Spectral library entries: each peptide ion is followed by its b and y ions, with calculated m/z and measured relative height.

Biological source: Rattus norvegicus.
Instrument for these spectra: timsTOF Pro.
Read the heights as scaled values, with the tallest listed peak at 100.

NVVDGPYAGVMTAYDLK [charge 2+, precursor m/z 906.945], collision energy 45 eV
375.224=100(y3) 214.119=99(b2) 428.214=80(b4) 1599.772=75(y15) 710.372=63(y6) 1500.704=54(y14) 997.502=41(y9) 1068.539=41(y10)
841.412=37(y7) 816.389=36(b8) 972.479=35(b10) 1385.677=11(y13)

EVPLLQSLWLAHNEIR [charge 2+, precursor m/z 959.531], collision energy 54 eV
739.385=100(y6) 326.171=64(b3) 552.339=62(b5) 229.118=60(b2) 880.514=50(b8) 417.246=46(y3) 852.469=40(y7) 1366.723=40(y11)
531.289=38(y4) 439.255=37(b4) 767.430=36(b7) 1151.632=34(y9) 668.347=32(y5) 1038.548=31(y8) 680.398=19(b6) 1238.664=17(y10)
1066.593=15(b9) 1479.807=10(y12)

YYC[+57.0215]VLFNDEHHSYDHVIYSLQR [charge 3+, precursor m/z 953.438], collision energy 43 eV
487.165=100(b3) 666.357=97(y5) 827.908=53(y13^2) 699.317=50(b5) 503.294=46(y4) 1040.436=45(b16^2) 779.441=41(y6) 922.373=41(b14^2)
1080.498=40(y17^2) 1006.964=38(y16^2) 1137.040=38(y18^2) 846.385=36(b6) 586.233=33(b4) 1015.568=33(y8) 1186.575=33(y19^2) 759.378=28(y12^2)
1130.595=6(y9)

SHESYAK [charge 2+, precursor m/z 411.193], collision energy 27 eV
604.236=100(b5) 441.173=67(b4) 225.098=61(b2) 354.141=46(b3) 597.288=42(y5) 734.347=37(y6) 468.245=22(y4)

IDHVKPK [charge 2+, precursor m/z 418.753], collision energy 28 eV
244.166=100(y2) 723.415=90(y6) 608.388=78(y5) 366.177=59(b3) 372.261=57(y3) 465.246=47(b4) 471.329=44(y4) 229.118=22(b2)
593.341=13(b5) 690.393=11(b6)